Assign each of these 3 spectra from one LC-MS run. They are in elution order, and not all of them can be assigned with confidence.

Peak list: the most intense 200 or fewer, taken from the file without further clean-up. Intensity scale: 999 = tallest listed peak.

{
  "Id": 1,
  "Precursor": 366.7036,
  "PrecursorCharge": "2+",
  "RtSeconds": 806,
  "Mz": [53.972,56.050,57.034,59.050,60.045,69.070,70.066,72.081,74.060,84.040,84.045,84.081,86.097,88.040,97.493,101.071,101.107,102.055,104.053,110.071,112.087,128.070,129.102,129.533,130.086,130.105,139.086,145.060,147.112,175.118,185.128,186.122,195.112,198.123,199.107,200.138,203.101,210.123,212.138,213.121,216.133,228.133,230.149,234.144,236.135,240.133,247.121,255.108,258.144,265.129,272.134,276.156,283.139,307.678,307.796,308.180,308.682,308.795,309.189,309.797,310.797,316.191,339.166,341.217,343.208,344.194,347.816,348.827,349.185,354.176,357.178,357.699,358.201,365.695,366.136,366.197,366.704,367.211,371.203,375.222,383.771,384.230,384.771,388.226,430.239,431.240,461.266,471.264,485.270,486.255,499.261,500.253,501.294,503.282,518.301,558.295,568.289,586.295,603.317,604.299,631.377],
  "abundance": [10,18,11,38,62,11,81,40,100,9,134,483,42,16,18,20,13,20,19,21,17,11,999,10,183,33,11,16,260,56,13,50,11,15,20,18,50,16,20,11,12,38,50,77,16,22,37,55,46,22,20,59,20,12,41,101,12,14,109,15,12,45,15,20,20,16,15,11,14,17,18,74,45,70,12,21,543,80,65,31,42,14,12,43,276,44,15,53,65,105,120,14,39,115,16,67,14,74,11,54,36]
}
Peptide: DVRAGSK, probability 40%
Ions assigned: 60.045 is immonium S, 72.081 is immonium V, 84.081 is immonium K-NH3, 88.040 is a1, 101.107 is immonium K, 112.087 is immonium R-NH3, 129.102 is y1-H2O, 130.086 is y1-NH3, 130.105 is y1-H2O M+1, 147.112 is y1, 216.133 is y2-H2O, 234.144 is y2, 309.189 is y6++, 343.208 is a3, 344.194 is y4-H2O, 354.176 is b3-NH3, 357.699 is prec-H2O++, 358.201 is prec-H2O++ M+1, 366.704 is prec++, 371.203 is b3, 471.264 is a5, 499.261 is b5, 518.301 is y5, 558.295 is a6, 586.295 is b6

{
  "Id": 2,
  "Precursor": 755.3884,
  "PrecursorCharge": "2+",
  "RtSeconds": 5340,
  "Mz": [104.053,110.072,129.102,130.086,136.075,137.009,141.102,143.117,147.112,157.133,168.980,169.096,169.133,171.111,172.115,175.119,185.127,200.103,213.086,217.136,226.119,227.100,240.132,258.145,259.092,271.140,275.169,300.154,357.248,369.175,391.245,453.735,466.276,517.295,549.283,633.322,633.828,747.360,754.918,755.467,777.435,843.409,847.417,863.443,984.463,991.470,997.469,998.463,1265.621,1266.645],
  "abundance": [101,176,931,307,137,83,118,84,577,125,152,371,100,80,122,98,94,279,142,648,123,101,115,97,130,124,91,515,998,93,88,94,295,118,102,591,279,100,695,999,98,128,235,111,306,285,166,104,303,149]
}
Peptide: unknown

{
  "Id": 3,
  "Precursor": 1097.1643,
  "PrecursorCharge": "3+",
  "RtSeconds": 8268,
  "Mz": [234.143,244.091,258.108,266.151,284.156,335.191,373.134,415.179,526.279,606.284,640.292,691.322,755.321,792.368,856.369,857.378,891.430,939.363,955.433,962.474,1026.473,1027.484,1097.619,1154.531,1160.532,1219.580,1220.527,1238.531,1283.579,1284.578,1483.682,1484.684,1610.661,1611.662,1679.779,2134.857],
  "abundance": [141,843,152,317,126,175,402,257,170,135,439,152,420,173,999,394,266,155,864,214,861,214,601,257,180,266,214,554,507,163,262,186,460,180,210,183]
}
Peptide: DQEPTTDMSKQDSFPVSLEQAVTDSAM[+15.9949]TSK, probability 90%
Precursor mass error: +1.8 ppm
Explained intensity: 74%
Residues the ladder does not order: D1-Q2, P4-F14, P15-V16, S17-L18, S25-M27, S29-K30
Ions assigned: 234.143 is y2, 244.091 is b2, 258.108 is QE internal, 335.191 is y3, 373.134 is b3, 415.179 is PTTD internal, 640.292 is y6, 691.322 is y7-CH4SO, 755.321 is y7, 792.368 is y8-CH4SO, 856.369 is y8, 857.378 is y8 M+1, 955.433 is y9, 962.474 is y10-CH4SO, 1026.473 is y10, 1027.484 is y10 M+1, 1154.531 is y11, 1219.580 is y12-CH4SO, 1283.579 is y12, 1284.578 is y12 M+1, 1483.682 is y14, 1484.684 is y14 M+1, 1610.661 is b14, 1611.662 is b14 M+1

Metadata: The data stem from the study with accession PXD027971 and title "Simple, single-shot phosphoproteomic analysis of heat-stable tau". The study covers Macaca mulatta and Rattus norvegicus. Experimental condition: material: dorsolateral prefrontal cortex; time: 28.6 years of age; age group: aged; extract: heat-stable fraction, total lysate (unenriched). The enzyme used for digestion was trypsin. Acquisition instrument: Q Exactive.